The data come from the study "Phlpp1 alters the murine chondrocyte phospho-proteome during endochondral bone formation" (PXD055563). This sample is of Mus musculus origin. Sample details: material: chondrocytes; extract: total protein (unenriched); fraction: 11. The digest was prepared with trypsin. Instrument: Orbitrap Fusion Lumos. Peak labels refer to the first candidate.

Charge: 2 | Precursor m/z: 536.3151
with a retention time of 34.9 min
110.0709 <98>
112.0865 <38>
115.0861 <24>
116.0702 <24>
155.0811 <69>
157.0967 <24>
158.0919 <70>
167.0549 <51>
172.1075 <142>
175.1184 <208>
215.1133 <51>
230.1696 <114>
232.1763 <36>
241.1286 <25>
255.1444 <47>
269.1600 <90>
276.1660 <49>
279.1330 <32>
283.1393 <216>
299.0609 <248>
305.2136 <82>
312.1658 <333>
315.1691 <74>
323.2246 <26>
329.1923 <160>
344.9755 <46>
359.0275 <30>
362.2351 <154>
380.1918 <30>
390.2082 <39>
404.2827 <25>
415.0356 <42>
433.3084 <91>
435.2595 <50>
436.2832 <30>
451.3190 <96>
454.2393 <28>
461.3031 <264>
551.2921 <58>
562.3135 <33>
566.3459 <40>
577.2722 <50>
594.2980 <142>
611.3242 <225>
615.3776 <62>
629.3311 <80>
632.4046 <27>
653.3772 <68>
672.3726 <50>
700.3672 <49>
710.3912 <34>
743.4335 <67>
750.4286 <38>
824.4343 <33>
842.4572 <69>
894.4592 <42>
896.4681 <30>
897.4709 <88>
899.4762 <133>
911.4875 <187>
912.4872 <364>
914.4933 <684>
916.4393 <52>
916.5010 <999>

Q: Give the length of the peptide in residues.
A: The peptide has 8 residues.

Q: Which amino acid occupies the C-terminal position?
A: R (arginine).

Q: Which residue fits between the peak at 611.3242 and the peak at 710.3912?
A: Observed 99.0670, residue mass 99.0684, matched to valine (V).

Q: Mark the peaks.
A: y1 +R 175.1184, y3 +PG 329.1923, y6 +PGQ 611.3242, y7 +V 710.3912, b1 +(tmtpro)-G 362.2351, b2 +V 461.3031, b4 +PG 615.3776, b5 +Q 743.4335, y1-NH3 158.0919, y2-NH3 215.1133, y3-NH3 312.1658, y6-NH3 594.2980, a2 433.3084, PGQ internal 283.1393, PGQP internal 380.1918, immonium R-NH3 112.0865, cleaved tag 305.2136

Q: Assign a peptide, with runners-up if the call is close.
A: (tmtpro)-GVPGQPGR
P(correct): 98%